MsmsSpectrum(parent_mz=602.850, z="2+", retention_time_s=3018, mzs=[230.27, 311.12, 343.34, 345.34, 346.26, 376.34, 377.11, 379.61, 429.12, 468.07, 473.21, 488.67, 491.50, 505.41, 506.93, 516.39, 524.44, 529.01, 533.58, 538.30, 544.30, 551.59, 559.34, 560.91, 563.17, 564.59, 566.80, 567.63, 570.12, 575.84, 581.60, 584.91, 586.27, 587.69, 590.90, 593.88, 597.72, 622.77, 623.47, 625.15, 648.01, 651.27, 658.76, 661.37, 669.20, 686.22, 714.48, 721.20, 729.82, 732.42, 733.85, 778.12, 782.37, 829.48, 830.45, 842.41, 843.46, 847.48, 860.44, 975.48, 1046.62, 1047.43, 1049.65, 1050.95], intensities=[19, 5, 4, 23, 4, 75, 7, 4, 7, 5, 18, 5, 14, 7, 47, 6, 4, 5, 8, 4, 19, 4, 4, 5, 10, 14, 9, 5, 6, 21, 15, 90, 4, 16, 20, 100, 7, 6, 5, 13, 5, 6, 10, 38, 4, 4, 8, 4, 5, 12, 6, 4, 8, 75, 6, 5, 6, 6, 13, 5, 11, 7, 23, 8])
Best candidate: [+229.1629]-DQAGIDK[+229.1629]
Certainty: 0.95
Chemical formula: C46[13C]8H91N11[15N]2O17 | Matched intensity: 44% | Cleavages seen: 5 of 6 | Residues whose order the peaks leave open: G4-I5
Explained peaks:
m/z 345.34: b1
m/z 376.34: y1
m/z 473.21: b2
m/z 491.50: y2
m/z 516.39: a3
m/z 544.30: b3
m/z 593.88: p-H2O(2+)
m/z 661.37: y4
m/z 732.42: y5
m/z 829.48: b6
m/z 830.45: b6 iso1
m/z 842.41: y6-H2O
m/z 843.46: y6-NH3
m/z 860.44: y6

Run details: The protein sample was treated with trypsin for digestion. Fragmentation: CID; instrument: Orbitrap Fusion Lumos. Fragments were measured at unit resolution, so match them within 0.5 m/z.